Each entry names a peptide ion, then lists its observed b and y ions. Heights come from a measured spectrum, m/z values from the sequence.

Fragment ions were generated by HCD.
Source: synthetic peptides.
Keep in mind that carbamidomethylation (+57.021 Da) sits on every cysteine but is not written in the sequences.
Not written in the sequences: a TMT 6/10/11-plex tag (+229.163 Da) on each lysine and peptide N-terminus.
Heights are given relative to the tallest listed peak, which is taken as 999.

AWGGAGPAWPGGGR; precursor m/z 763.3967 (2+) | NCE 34
175.1190 180 y1
232.1404 20 y2
289.1619 40 y3
301.2073 999 b1
346.1833 60 y4
443.2361 709 y5
487.2866 340 b2
544.3081 160 b3
601.3296 160 b4
613.2967 30 y13²⁺
629.3154 150 y6
672.3667 240 b5
700.3525 30 y7
729.3881 380 b6
797.4053 140 y8
826.4409 30 b7
854.4268 190 y9
897.4780 430 b8
925.4639 80 y10
982.4854 110 y11
1039.5068 330 y12
1083.5574 220 b9
1225.5861 270 y13
1351.6744 30 b13

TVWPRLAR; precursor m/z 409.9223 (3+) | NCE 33
175.1190 380 y1
246.1561 70 y2
306.7007 110 y5²⁺
331.2179 270 b1
359.2401 190 y3
399.7403 120 y6²⁺
430.2863 999 b2
435.2634 180 b5²⁺
449.2745 120 y7²⁺
491.8054 40 b6²⁺
527.3240 100 b7²⁺
612.3940 30 y5
616.3656 160 b3
798.4733 10 y6
897.5417 10 y7

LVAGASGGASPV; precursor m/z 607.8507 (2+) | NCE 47
118.0863 10 y1
215.1390 999 y2
302.1711 30 y3
343.2543 500 b1
442.3227 350 b2
513.3598 240 b3
570.3813 370 b4
641.4184 170 b5
728.4504 70 b6
785.4719 90 b7
842.4933 140 b8
913.5305 20 b9

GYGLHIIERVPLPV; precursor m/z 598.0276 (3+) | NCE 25
215.1390 552 y2
379.2133 473 b5²⁺
425.2758 26 y4
435.7554 184 b6²⁺
492.2974 26 b7²⁺
586.8611 53 y10²⁺
620.3605 131 b4
634.8693 26 b9²⁺
684.4035 105 b10²⁺
732.9299 53 b11²⁺
757.4194 26 b5
789.4719 999 b12²⁺
809.4880 79 y7
922.5720 210 y8
1035.6561 79 y9

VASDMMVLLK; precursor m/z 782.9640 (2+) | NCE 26
329.2386 689 b1
376.2757 809 y1
400.2757 290 b2
487.3078 160 b3
489.3598 480 y2
602.3347 999 b4
602.4438 529 y3
701.5123 280 y4
733.3752 240 b5
832.5527 240 y5
864.4156 410 b6
1076.5681 529 b8
1078.6202 170 y7
1165.6522 330 y8
1189.6522 509 b9
1236.6893 649 y9

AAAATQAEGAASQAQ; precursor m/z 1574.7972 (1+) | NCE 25
301.2073 70 b1
372.2444 100 b2
433.2041 40 y4
443.2816 190 b3
514.3187 210 b4
615.3663 200 b5
632.2998 60 y7
743.4249 460 b6
814.4620 569 b7
832.3795 60 y9
943.5046 929 b8
960.4381 80 y10
1000.5261 300 b9
1061.4858 80 y11
1071.5632 809 b10
1132.5229 40 y12
1142.6003 999 b11
1203.5601 50 y13
1229.6323 420 b12
1274.5972 60 y14
1357.6909 569 b13
1428.7280 919 b14

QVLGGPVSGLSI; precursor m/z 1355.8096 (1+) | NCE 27
358.2288 250 b1
457.2972 509 b2
476.2715 40 y5
570.3813 999 b3
627.4027 509 b4
672.3926 170 y7
684.4242 599 b5
729.4141 100 y8
781.4769 50 b6
786.4356 90 y9
880.5453 799 b7
899.5197 160 y10
967.5774 609 b8
998.5881 110 y11
1024.5989 280 b9
1137.6830 919 b10
1224.7150 490 b11